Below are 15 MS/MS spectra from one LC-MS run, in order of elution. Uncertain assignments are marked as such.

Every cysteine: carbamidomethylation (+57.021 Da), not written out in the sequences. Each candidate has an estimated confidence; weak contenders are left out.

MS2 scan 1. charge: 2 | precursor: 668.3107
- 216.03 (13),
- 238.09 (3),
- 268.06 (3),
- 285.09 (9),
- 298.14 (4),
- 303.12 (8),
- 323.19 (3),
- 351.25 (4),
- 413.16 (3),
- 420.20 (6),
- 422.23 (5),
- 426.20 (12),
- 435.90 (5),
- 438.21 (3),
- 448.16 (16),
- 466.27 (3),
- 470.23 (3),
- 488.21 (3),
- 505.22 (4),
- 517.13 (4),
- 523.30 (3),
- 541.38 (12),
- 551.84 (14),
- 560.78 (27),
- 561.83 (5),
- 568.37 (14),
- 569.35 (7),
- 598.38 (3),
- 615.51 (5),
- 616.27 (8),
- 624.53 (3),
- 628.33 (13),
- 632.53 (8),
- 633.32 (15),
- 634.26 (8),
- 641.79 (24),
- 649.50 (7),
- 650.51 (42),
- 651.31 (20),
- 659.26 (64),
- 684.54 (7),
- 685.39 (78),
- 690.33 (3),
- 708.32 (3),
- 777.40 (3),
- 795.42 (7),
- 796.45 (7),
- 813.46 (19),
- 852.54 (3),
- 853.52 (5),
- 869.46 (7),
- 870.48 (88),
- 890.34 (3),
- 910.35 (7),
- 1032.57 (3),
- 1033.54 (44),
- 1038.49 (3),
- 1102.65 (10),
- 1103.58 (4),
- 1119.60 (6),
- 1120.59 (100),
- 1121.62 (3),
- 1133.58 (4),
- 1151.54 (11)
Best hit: SQSYGQGSDQIR[+10.0083] (confidence 0.99)
Fragment ions: 216.03 b2 | 285.09 b3-H2O | 298.14 y2 | 303.12 b3 | 426.20 y3 | 435.90 y8^2 | 438.21 a4 | 448.16 b4-H2O | 466.27 b4 | 505.22 b5-H2O | 541.38 y4 | 551.84 y10-H2O^2 | 560.78 y10^2 | 628.33 y5 | 633.32 b6-H2O | 659.26 precursor-H2O^2 | 685.39 y6 | 690.33 b7-H2O | 708.32 b7 | 777.40 b8-H2O | 796.45 y7-NH3 | 813.46 y7 | 852.54 y8-H2O | 853.52 y8-NH3 | 870.48 y8 | 910.35 b9 | 1033.54 y9 | 1038.49 b10 | 1120.59 y10 | 1121.62 y10 13C | 1133.58 b11-H2O | 1151.54 b11

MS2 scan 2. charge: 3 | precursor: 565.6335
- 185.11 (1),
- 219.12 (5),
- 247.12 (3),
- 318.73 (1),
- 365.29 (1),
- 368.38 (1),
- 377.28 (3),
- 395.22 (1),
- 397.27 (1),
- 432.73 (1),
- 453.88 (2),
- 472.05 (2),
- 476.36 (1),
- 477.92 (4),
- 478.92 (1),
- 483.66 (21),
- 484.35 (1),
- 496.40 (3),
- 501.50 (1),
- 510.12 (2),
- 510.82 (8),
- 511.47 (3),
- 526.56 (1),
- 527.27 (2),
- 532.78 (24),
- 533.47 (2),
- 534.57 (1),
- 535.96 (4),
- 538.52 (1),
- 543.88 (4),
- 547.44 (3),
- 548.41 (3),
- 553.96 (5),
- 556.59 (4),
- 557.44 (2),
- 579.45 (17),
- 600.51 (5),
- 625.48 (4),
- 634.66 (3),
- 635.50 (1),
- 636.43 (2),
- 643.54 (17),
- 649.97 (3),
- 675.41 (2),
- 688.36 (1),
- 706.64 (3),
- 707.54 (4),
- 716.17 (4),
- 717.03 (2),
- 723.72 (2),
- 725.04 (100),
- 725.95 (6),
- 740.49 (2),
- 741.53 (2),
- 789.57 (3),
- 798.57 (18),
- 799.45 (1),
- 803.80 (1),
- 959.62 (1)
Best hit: VFYQHNR[+10.0083]DEVIVR[+10.0083] (confidence 0.99)
Fragment ions: 219.12 a2 | 247.12 b2 | 453.88 y7^2 | 483.66 y11^3 | 496.40 y4 | 510.82 y8^2 | 532.78 y12^3 | 535.96 b8^2 | 579.45 y9^2 | 600.51 b9^2 | 625.48 y5 | 643.54 y10^2 | 649.97 b10^2 | 675.41 b5 | 706.64 b11^2 | 725.04 y11^2 | 798.57 y12^2

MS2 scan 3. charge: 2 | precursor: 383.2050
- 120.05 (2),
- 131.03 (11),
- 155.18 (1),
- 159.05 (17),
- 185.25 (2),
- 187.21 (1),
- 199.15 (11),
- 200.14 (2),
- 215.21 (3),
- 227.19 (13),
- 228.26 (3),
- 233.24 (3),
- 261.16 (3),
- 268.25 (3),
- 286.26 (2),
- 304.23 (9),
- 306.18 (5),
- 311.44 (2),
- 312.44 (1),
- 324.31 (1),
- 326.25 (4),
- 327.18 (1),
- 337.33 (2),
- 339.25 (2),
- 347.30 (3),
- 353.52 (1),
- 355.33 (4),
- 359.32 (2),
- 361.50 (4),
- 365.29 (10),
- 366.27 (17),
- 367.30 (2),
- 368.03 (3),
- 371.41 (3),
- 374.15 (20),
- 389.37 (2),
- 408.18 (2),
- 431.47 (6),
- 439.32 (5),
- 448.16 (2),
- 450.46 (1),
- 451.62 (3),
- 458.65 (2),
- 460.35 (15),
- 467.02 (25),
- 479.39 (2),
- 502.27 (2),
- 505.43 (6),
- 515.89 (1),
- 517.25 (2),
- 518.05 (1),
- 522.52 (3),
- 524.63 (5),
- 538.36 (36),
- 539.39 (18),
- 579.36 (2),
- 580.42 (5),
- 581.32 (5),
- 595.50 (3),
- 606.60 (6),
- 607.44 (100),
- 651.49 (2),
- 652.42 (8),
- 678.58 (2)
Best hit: SAFAFSK[+8.0142] (confidence 0.99)
Fragment ions: 131.03 a2 | 159.05 b2 | 304.23 y5^2 | 306.18 b3 | 359.32 b4-H2O | 374.15 precursor-H2O^2 | 389.37 y3 | 460.35 y4 | 607.44 y5

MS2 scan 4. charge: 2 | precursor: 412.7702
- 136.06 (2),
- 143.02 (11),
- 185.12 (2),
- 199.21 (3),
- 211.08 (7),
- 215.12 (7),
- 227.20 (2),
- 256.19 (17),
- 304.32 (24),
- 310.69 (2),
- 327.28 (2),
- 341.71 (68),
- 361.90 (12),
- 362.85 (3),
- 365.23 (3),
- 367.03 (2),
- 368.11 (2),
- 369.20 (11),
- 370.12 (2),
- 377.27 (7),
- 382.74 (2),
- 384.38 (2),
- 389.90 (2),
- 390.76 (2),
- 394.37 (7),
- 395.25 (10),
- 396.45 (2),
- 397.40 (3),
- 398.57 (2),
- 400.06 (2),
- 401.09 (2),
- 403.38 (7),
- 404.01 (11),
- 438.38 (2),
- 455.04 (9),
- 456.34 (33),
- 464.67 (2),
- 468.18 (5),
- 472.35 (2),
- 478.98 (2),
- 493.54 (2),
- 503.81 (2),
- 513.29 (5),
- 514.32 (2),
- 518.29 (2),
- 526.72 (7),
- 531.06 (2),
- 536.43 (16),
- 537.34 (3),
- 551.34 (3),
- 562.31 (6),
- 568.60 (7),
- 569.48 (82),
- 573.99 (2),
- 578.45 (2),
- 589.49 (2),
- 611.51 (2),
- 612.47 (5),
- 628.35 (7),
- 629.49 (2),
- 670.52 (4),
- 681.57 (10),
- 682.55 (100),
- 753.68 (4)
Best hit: AAIISLTK[+8.0142] (confidence 0.99)
Fragment ions: 143.02 b2 | 256.19 y2 or b3 | 341.71 y6^2 | 369.20 y3 or b4 | 404.01 precursor-H2O^2 | 456.34 y4 | 569.48 y5 | 670.52 b7 | 682.55 y6 | 753.68 y7

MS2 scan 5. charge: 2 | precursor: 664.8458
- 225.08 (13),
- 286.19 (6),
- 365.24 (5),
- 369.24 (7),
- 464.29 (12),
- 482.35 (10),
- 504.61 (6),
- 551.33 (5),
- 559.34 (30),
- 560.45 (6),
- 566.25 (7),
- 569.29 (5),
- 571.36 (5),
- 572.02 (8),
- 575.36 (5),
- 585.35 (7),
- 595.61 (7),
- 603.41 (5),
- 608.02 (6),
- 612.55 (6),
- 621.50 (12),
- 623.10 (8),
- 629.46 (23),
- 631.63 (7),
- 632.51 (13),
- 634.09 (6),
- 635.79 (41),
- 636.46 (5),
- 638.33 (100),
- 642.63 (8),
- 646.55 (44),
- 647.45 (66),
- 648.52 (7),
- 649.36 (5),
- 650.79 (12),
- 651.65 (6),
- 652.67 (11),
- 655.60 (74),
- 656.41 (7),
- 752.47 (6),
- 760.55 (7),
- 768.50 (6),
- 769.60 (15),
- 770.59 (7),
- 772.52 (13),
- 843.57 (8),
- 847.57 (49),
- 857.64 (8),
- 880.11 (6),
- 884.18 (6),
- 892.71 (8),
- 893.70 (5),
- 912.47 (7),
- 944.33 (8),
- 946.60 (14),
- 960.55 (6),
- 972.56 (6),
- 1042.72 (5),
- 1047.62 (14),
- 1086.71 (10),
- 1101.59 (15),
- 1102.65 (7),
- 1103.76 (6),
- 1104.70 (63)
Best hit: SHGTVSIYDALR[+10.0083] (confidence 0.50); else SHGTVSIYDAIR[+10.0083] (confidence 0.50)
Mass alone cannot separate the I and L versions.
Fragment ions (best match): 225.08 b2 | 365.24 b4-H2O | 369.24 y3 | 464.29 b5-H2O | 482.35 b5 | 551.33 b6-H2O | 569.29 b6 | 621.50 y11^2 | 629.46 y5-H2O | 647.45 y5 | 648.52 y5 13C | 655.60 precursor-H2O^2 | 760.55 y6 | 847.57 y7 | 946.60 y8 | 960.55 b9 | 1047.62 y9 | 1086.71 y10-H2O | 1104.70 y10

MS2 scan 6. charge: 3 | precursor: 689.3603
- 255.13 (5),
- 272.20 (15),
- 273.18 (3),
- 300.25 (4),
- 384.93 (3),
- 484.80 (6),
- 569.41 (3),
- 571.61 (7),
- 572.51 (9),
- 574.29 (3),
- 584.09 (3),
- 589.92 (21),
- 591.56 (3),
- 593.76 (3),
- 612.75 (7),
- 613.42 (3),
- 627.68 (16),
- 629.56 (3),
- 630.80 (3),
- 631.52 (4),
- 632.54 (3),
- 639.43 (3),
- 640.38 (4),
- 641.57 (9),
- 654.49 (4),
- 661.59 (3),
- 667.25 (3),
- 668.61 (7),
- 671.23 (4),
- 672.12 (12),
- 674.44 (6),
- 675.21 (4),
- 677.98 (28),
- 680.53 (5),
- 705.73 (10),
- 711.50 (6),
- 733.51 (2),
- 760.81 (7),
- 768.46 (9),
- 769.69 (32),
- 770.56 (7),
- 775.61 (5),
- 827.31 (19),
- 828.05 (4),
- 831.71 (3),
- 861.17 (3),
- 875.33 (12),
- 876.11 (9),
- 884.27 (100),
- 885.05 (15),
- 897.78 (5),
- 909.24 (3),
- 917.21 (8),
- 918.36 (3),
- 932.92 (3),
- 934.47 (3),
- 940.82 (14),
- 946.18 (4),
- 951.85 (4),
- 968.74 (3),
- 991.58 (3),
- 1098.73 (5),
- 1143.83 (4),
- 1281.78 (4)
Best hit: no confident match

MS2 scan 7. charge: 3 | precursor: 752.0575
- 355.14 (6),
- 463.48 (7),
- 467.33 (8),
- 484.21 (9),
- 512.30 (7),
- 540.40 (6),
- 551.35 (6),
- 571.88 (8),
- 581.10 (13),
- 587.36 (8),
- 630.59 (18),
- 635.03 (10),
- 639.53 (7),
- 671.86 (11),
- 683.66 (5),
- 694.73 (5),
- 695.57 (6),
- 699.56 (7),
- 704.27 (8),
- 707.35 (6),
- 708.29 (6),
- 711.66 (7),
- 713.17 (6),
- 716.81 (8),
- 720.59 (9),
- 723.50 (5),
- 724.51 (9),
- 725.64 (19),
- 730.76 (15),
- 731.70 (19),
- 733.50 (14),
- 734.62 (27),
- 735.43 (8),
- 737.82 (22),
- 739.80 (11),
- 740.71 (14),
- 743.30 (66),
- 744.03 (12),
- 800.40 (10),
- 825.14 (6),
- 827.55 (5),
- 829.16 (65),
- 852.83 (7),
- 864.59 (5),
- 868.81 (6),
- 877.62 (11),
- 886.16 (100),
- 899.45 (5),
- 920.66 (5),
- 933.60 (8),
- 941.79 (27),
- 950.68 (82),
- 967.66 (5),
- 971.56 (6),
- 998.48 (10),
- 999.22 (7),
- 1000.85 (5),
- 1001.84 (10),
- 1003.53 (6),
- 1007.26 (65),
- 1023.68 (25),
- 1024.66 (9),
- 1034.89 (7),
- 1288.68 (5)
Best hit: [+26.0157]-TNLENGNPEVHPGPTLLNVGR (confidence 0.65)
Fragment ions: 355.14 b3 | 484.21 b4 | 512.30 y10^2 | 540.40 y5-H2O | 571.88 y11-H2O^2 | 581.10 y11^2 | 630.59 y12^2 | 671.86 y19^3 | 734.62 y14-H2O^2 | 743.30 y14^2 | 800.40 y15^2 | 829.16 y16^2 | 886.16 y17^2 | 950.68 y18^2 | 1007.26 y19^2 | 1023.68 y10 | 1024.66 y10 13C

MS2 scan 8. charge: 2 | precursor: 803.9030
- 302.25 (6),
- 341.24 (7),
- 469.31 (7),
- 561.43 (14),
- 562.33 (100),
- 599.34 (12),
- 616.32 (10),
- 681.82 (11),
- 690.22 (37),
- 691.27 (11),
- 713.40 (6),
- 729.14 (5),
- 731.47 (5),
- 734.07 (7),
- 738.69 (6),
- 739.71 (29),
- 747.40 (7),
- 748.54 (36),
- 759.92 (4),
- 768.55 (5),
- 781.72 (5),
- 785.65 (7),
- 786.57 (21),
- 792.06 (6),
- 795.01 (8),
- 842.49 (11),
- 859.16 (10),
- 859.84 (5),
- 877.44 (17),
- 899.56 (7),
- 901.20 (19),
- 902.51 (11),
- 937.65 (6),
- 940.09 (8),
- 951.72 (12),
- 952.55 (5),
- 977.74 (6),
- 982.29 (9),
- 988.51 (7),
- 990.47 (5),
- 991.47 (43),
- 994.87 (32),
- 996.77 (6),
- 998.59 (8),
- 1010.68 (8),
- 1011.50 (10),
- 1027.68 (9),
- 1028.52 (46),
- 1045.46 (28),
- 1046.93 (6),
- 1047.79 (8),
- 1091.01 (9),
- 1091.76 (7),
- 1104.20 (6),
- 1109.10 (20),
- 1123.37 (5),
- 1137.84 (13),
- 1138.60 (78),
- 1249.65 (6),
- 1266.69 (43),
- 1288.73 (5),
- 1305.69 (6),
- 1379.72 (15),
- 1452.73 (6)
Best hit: LNIQFNEGEPYFK[+8.0142] (confidence 0.99)
Fragment ions: 302.25 y2 | 341.24 b3 | 469.31 b4 | 562.33 y4 | 599.34 b5-NH3 | 616.32 b5 | 690.22 y11^2 | 713.40 b6-NH3 | 747.40 y12^2 | 748.54 y6 | 795.01 precursor-H2O^2 | 842.49 b7-NH3 | 877.44 y7 | 899.56 b8-NH3 | 991.47 y8 | 1028.52 b9-NH3 | 1045.46 b9 | 1138.60 y9 | 1249.65 y10-NH3 | 1266.69 y10 | 1288.73 b11-NH3 | 1305.69 b11 | 1379.72 y11 | 1452.73 b12

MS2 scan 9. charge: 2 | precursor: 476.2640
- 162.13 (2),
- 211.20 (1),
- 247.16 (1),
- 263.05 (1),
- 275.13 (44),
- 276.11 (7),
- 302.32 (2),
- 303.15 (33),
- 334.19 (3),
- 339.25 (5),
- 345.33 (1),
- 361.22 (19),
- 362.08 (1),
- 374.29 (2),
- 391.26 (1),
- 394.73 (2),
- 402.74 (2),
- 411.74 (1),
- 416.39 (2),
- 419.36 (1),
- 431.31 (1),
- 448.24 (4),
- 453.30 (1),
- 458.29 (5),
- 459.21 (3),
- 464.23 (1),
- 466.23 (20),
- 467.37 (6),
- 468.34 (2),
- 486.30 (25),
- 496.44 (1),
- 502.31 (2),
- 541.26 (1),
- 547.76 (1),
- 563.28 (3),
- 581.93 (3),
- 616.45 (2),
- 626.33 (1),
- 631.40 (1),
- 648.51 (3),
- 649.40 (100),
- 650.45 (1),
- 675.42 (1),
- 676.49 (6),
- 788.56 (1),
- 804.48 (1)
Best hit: unassigned

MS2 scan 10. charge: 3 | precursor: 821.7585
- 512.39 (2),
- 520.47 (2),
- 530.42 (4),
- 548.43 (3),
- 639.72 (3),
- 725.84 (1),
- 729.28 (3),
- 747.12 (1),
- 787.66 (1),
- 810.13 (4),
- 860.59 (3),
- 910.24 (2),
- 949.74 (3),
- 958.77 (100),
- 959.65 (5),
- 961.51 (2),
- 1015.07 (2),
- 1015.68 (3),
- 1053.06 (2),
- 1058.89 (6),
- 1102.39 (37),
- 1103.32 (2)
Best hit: FLSSLPVGGIGLDFVHDN[+0.9840]GYNLK (confidence 0.40); else FLSSLPVGGLGLDFVHDN[+0.9840]GYNLK (confidence 0.40); else FLSSLPVGGIGLDFVHDNGYN[+0.9840]LK (confidence 0.05)
Fragment ions (best match): 548.43 b5 | 860.59 y16^2 | 958.77 y18^2 | 1015.07 y19^2 | 1058.89 y20^2 | 1102.39 y21^2 or b21^2

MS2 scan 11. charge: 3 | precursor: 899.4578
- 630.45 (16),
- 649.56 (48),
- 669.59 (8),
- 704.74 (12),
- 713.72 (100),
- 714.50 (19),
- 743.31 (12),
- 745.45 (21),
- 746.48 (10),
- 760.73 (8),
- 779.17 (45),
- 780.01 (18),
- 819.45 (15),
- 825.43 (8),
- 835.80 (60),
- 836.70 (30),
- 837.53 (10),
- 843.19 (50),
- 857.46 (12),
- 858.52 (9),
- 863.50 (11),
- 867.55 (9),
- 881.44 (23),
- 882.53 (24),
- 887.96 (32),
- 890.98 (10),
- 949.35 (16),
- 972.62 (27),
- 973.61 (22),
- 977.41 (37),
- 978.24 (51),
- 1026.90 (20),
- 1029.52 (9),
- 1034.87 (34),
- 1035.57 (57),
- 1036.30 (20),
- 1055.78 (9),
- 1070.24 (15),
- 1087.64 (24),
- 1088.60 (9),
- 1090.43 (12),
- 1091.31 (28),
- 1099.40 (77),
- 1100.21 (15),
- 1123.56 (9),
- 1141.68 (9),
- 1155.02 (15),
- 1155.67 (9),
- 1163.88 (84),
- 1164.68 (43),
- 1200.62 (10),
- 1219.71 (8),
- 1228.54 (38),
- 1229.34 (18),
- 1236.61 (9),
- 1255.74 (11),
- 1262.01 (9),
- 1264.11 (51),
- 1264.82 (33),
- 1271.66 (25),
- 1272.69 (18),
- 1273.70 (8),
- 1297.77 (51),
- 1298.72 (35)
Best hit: GLAEEQN[+0.9840]GVQLMKPIDNLDNLLDR (confidence 0.95)
Fragment ions: 630.45 y5 | 649.56 y11^2 | 713.72 y12^2 | 743.31 b7 | 745.45 y6 | 746.48 y6 13C | 779.17 y13^2 | 819.45 y21^3 | 835.80 y14^2 | 843.19 y22^3 | 881.44 b9-H2O | 882.53 b9-NH3 | 949.35 y16^2 | 972.62 y8 | 977.41 y17^2 | 1087.64 y9 | 1088.60 y9 13C | 1091.31 b20^2 | 1099.40 y19^2 | 1123.56 b11-NH3 | 1163.88 y20^2 | 1200.62 y10 | 1228.54 y21^2 | 1262.01 b23^2 | 1264.11 y22^2 | 1271.66 b12 | 1272.69 b12 13C | 1297.77 y11 | 1298.72 y11 13C

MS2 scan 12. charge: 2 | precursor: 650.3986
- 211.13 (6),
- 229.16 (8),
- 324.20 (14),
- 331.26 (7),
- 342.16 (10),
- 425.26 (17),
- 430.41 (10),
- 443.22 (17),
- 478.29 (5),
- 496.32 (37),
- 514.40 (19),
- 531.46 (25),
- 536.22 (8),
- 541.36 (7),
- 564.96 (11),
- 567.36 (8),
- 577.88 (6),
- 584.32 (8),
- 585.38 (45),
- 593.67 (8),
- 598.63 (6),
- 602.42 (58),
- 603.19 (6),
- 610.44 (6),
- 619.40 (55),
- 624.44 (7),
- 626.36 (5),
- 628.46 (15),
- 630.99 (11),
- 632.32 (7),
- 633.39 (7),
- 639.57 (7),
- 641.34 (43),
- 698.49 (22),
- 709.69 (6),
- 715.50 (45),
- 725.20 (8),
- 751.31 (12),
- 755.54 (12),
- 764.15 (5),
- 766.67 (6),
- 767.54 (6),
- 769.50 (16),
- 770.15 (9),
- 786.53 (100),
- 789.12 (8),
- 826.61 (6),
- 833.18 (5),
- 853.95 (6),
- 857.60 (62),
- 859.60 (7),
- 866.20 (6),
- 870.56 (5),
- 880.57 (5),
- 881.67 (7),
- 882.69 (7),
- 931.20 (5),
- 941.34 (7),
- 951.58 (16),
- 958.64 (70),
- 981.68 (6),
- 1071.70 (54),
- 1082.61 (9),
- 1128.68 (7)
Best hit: [+26.0157]-TTLTAAIATVLAK (confidence 0.75)
Fragment ions: 211.13 b2-H2O | 229.16 b2 | 324.20 b3-H2O | 331.26 y3 | 342.16 b3 | 425.26 b4-H2O | 430.41 y4 | 443.22 b4 | 496.32 b5-H2O | 514.40 b5 or y5-NH3 | 531.46 y5 | 567.36 b6-H2O | 585.38 b6 | 602.42 y6 | 641.34 precursor-H2O^2 | 698.49 b7 | 715.50 y7 | 769.50 b8 | 786.53 y8 | 857.60 y9 | 870.56 b9 | 951.58 b10-H2O | 958.64 y10 | 1071.70 y11 | 1082.61 b11

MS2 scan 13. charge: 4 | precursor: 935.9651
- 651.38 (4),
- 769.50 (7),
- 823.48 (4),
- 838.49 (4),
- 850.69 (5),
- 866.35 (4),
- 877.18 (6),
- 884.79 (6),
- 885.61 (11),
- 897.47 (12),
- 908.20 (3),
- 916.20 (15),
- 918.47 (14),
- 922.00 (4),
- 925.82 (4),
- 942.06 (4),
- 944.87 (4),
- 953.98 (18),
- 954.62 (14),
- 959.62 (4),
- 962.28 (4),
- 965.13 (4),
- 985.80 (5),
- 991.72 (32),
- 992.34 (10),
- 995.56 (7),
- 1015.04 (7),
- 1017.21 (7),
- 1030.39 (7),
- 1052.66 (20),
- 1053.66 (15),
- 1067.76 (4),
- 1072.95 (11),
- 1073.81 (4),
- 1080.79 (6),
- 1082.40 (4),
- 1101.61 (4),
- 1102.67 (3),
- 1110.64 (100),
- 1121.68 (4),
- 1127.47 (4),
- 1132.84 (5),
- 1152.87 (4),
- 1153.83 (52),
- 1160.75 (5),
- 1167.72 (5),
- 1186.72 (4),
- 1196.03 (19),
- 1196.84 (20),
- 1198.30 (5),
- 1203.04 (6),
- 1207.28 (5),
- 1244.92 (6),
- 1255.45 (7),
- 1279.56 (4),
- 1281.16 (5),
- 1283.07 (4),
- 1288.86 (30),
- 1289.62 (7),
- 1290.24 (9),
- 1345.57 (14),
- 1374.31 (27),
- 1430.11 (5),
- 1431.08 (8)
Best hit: none found

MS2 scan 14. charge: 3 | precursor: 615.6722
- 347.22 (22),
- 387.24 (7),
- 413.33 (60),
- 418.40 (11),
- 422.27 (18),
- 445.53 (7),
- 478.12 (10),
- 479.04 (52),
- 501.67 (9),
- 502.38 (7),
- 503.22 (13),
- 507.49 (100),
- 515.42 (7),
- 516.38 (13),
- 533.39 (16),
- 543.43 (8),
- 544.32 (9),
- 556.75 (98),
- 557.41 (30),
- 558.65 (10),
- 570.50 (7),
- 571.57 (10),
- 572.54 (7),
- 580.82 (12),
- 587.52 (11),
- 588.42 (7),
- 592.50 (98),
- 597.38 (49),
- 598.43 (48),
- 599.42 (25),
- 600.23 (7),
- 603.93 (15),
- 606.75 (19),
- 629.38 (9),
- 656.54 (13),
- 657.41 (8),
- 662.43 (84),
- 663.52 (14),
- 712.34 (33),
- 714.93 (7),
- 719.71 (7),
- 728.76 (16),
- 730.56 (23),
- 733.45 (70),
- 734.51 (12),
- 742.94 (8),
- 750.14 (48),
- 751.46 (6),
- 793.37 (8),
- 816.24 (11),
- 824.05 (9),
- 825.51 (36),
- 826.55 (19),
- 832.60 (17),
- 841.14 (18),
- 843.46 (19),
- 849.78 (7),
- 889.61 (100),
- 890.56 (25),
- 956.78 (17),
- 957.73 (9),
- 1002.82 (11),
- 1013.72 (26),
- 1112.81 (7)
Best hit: [+26.0157]-FGADVITILGVAEDASIK (confidence 0.55)
Fragment ions: 347.22 y3 | 418.40 y4 | 445.53 y9^2 | 479.04 b9^2 | 507.49 b10^2 | 515.42 y5-H2O | 516.38 b5 | 533.39 y5 | 556.75 b11^2 | 592.50 b12^2 | 629.38 b6 | 662.43 y6 | 663.52 y6 13C | 730.56 b7 | 733.45 y7 | 734.51 y7 13C | 750.14 b15^2 | 793.37 b16^2 | 832.60 y8 | 841.14 b17-H2O^2 | 843.46 b8 | 889.61 y9 | 890.56 y9 13C | 956.78 b9 | 957.73 b9 13C | 1013.72 b10 | 1112.81 b11

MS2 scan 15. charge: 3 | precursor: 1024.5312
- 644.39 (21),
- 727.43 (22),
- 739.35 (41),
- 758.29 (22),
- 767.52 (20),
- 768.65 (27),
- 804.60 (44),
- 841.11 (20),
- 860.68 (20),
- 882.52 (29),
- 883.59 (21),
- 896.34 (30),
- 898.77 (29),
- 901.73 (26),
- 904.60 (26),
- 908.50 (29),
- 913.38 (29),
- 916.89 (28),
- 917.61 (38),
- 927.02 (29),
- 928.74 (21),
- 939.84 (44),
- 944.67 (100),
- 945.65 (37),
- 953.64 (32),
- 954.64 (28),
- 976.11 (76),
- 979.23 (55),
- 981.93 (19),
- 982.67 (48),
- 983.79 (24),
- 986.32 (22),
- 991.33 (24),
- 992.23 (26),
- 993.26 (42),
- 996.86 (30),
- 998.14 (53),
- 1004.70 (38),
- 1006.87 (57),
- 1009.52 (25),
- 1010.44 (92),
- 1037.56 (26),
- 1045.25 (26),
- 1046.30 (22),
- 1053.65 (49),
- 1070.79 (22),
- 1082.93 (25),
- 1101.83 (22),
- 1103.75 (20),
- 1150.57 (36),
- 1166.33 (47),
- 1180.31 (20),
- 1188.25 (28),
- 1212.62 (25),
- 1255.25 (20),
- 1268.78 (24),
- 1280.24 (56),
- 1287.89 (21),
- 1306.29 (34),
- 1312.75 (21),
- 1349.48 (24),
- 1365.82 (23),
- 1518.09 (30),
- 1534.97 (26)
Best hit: AVENVNEIIAPEIIEGEFSVLDQVSIDK with an M+1 precursor (confidence 0.35)
Fragment ions: 804.60 y7 | 896.34 y16^2 | 917.61 y8 | 982.67 b9 | 983.79 b9 13C | 1009.52 y18^2 | 1045.25 y19^2 | 1053.65 b10 | 1101.83 y20^2 | 1103.75 y10 | 1150.57 b11

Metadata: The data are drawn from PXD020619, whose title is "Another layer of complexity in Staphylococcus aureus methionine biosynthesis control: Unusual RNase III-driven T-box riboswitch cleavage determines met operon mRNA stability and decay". Source species: Staphylococcus aureus subsp. aureus str. Newman. Enzyme: trypsin. Ion dissociation was performed by CID. Low-resolution MS/MS; allow 0.5 m/z on fragment masses.